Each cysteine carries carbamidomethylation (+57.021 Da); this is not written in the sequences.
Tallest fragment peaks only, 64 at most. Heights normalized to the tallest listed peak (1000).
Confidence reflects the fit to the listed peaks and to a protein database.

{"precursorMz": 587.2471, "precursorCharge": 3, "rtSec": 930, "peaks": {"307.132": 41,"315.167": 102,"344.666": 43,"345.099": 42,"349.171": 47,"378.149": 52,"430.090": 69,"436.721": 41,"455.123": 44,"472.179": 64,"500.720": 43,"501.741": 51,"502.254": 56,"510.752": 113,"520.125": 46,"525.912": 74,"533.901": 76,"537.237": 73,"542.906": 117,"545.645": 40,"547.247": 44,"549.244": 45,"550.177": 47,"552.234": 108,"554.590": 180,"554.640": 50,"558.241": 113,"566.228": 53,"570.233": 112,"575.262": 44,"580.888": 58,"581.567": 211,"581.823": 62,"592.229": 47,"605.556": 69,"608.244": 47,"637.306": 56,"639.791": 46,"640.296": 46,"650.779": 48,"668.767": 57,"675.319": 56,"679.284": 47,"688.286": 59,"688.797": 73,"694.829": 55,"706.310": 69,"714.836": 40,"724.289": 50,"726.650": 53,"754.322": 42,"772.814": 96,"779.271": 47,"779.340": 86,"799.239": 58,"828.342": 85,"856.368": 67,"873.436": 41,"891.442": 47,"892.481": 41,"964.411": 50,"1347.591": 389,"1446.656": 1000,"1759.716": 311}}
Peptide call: SQVS(ph)EEEGKEVESDK, 70%; alternatively S(ph)QVSEEEGKEVESDK, 25%
Measured neutral mass: 1758.719 Da
Explained peaks for the first candidate: 349.171 y3 +SDK, 891.442 y8, 510.752 y9++ +E, 575.262 y10++ +E, 639.791 y11++ +E, 772.814 y13++ +VS(ph), 315.167 b3 +SQV, 592.229 b10++, 344.666 y6-H2O++, 873.436 y8-H2O, 501.741 y9-H2O++, 1347.591 y12-H3PO4, 1446.656 y13-H3PO4, 828.342 b8-H3PO4, 554.590 precursor-H3PO4+++, 581.567 precursor-NH3+++, 1759.716 precursor, 640.296 y11++ isotope

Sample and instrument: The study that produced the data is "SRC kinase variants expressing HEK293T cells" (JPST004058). The biological material was derived from Homo sapiens. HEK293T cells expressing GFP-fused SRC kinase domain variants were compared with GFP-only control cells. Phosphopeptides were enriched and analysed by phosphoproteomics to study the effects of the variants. Conditions of this sample: strain: HEK293T; material: cell lysate; extract: TiO2 phosphopeptide enrichment. The digest was prepared with trypsin.